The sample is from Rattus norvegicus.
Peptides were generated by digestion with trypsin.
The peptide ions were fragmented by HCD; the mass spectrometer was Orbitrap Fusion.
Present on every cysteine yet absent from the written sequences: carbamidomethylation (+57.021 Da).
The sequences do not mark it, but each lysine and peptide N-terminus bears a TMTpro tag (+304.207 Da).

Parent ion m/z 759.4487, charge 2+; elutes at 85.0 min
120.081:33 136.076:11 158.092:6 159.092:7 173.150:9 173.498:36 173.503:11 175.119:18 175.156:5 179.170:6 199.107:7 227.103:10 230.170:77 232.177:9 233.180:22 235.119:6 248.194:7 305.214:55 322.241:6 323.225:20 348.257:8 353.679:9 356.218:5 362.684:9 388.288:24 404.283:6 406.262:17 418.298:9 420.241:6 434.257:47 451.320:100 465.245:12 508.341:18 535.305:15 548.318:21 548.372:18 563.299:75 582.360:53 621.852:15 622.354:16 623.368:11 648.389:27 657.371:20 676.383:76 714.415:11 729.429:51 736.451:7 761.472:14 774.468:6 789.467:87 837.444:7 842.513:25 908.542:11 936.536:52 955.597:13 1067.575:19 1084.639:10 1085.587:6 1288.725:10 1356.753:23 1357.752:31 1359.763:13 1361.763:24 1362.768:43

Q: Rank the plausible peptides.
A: EELLFMK [99%]

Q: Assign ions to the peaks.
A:
120.08: F immonium
305.21: intact tag
356.22: int(ELL)
406.26: a1
434.26: b1
451.32: y1
535.31: a2
563.30: b2
582.36: y2
648.39: a3
676.38: b3
729.43: y3
761.47: a4
789.47: b4
842.51: y4
908.54: a5
936.54: b5
955.60: y5
1067.58: b6
1084.64: y6

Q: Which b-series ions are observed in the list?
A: b1, b2, b3, b4, b5 and b6.

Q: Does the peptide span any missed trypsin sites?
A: It has none.

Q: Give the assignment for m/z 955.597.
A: The peak at m/z 955.597 is the ion y5, which here means the last 5 residues (LLFMK), charge 1+.